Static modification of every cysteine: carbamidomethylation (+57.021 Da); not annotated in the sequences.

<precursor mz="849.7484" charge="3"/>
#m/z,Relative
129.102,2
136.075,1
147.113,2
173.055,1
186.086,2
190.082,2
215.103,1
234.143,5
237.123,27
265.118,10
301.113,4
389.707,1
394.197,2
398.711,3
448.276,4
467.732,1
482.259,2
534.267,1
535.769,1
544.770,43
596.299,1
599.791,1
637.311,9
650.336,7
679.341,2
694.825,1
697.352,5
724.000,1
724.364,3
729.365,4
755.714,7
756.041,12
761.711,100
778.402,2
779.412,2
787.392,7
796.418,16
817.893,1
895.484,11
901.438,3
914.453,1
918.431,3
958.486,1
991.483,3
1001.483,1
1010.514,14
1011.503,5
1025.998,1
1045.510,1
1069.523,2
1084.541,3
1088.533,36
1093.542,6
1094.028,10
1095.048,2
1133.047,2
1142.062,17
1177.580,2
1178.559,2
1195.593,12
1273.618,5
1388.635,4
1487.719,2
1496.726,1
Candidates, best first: {"TYPPSSLGGTVVDGQPGFHSDTLSK": "near certain, 99%"}
Modified residues: none | Observed mass: 2546.223 Da | Order not fixed by the main ion series: T1-Y2, P4-L7, G8-V11, G14-Q15, S20-D21, T22-L23
Peaks accounted for:
mz,ion
129.102,y1-H2O
136.075,imm. Y
147.113,y1
173.055,int. DG
186.086,int. GQ
215.103,int. VD
234.143,y2
237.123,a2
265.118,b2
301.113,int. DGQ
394.197,y7++
448.276,y4
467.732,y8++
482.259,int. PPSSL
535.769,y10-H2O++
544.770,y10++
599.791,y11-H2O++
637.311,y12++
650.336,y6
694.825,y13++
729.365,y22+++
761.711,y23+++
787.392,y7
901.438,y18++
991.483,y9
1084.541,y22-H2O++
1088.533,y10
1093.542,y22++
1133.047,y23-H2O++
1142.062,y23++
1273.618,y12
1388.635,y13
1487.719,y14

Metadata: The sample material stems from Homo sapiens. Fragmentation = HCD.